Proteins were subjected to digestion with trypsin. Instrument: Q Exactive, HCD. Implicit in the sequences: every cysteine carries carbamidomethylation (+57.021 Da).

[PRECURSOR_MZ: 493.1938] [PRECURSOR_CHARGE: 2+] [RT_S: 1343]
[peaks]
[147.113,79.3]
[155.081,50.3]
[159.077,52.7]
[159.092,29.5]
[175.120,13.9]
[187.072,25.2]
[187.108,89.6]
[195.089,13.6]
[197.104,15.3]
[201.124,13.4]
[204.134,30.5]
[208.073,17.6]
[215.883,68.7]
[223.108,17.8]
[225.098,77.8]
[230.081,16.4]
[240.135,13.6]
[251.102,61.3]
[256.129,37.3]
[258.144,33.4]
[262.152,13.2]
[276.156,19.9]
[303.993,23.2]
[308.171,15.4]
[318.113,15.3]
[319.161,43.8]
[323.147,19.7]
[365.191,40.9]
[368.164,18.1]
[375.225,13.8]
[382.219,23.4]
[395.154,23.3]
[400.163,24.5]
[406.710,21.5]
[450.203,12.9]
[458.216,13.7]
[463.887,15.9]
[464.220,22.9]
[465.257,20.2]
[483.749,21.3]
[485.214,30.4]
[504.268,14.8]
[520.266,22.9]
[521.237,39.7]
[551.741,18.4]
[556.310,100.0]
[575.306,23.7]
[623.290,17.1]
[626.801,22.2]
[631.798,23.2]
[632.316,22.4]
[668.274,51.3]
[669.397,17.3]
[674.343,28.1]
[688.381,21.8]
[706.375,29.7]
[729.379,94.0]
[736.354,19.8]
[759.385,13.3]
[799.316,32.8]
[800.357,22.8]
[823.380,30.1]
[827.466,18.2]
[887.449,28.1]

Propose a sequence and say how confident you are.
DAMM[+15.9949]AMN[+0.9840]GK
Confidence in the match: 99%

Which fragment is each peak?
147.113 -> y1, 159.077 -> a2, 187.072 -> b2, 187.108 -> y2-NH3, 204.134 -> y2, 318.113 -> b3, 319.161 -> y3, 368.164 -> y7-CH4SO^2+, 400.163 -> y7^2+, 450.203 -> y4, 521.237 -> y5, 668.274 -> y6, 799.316 -> y7

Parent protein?
Cold-inducible RNA-binding protein (CIRBP, A0AAA9RVN6), residues 221 to 229.